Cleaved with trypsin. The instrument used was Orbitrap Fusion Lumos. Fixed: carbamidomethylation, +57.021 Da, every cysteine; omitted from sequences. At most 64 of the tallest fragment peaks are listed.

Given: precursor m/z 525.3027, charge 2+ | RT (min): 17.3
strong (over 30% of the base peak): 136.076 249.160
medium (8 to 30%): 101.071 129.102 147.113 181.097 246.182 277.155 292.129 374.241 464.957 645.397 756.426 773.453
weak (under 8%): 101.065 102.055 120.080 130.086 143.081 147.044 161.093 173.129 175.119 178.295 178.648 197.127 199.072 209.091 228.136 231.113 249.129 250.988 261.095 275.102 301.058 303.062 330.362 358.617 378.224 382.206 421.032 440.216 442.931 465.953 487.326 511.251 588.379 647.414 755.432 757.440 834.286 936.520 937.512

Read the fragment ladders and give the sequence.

Precursor: m/z 525.3027; charge: 2+; neutral mass: 1048.591 Da.

The y-ion series, read from the C-terminus, with a start of 19.018 (water plus a proton):
y1 147.113: +128.095 = K
y2 246.182: +99.069 = V
y? 374.241: +128.059 = a gap, perhaps Q, or A + G
y? 487.326: +113.085 = L/I
y? 588.379: +101.053 = T
y? 645.397: +57.018 = G
y? 773.453: +128.056 = Q
y? 936.520: +163.067 = Y
Gap from the last y ion to MH+: 113.08 = L/I

Combined: LYQGTL[gap 128.059]VK. These steps give only the mass of each gap. Mass does not tell L from I, so L stands for either.

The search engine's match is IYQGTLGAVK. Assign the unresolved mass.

128.059 Da is GA, whose residues add up to 128.059.
Peptide mass: 1048.592 Da (calculated).

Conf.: 99%
Fragment assignments:
249.160	a2
136.076	Y immonium
101.071	Q immonium
277.155	b2
645.397	y7
773.453	y8
147.113	y1
292.129	YQ internal
374.241	y4
756.426	y8-NH3
246.182	y2
129.102	y1-H2O
936.520	y9
487.326	y5
130.086	y1-NH3
378.224	y8-H2O++
588.379	y6
755.432	y8-H2O
228.136	GAV internal